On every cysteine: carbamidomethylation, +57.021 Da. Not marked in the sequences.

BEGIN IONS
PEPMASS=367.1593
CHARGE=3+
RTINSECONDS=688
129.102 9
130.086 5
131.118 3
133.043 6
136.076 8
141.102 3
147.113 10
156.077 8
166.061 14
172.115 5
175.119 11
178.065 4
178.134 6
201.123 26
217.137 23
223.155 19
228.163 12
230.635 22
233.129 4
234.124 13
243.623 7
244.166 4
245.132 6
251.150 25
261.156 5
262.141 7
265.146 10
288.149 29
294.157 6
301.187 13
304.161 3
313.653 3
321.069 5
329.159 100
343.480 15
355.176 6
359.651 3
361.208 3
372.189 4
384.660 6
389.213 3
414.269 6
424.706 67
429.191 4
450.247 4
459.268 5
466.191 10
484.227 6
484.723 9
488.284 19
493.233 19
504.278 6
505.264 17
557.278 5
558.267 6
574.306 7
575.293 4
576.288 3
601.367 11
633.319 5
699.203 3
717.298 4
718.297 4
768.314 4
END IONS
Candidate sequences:
1) APYSCHVEH, very low, 25%
Precursor neutral mass: 1098.456 Da
What each peak is: 343.480 (y8(3+)), 466.191 (y7(2+)), 156.077 (y1), 136.076 (Y immonium), 384.660 (y6(2+)), 133.043 (C(cam) immonium), 768.314 (y6), 141.102 (a2), 304.161 (a3)

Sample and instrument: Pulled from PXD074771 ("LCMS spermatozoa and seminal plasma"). The material is from Equus caballus. Ejaculates separated into seminal plasma and sperm pellet; proteins digested and analysed by Vanquish nanoLC with Orbitrap Exploris 240 in DDA mode; Sequest HT search against horse UniProt proteome, 1% FDR. Sample conditions: material: spermatozoa (semen pellet). The sample was digested using trypsin. Fragmentation was done with HCD.